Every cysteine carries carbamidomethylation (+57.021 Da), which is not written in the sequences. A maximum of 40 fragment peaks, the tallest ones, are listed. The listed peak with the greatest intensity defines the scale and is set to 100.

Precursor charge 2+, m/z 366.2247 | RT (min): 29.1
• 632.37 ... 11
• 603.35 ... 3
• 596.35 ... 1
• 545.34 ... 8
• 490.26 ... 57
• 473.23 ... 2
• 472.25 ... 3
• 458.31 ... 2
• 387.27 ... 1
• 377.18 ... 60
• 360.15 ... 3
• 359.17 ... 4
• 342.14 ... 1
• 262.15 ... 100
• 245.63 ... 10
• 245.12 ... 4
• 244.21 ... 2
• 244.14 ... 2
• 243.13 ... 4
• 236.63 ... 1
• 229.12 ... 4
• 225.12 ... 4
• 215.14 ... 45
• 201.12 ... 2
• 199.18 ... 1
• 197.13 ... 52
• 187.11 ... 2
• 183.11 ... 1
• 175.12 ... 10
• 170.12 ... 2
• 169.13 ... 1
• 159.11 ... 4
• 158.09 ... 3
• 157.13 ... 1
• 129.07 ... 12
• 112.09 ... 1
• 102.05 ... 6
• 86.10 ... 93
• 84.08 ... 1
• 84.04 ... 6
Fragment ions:
  175.12 y1 +R
  387.27 y3 +VL
  458.31 y4 +A
  545.34 y5 +S
  632.37 y6 +S
  187.11 b2 +VS
  158.09 y1-NH3
  159.11 a2
  86.10 immonium L/I
  112.09 immonium R-NH3
Proposed sequence: VSSAVLR (70%) / VSSAVIR (30%)
Leucine and isoleucine cannot be told apart here.

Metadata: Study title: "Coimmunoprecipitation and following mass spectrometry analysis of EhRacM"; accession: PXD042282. Taxonomy: Entamoeba histolytica HM-1:IMSS. Protein cleavage by trypsin. Source instrument: Orbitrap Fusion Lumos.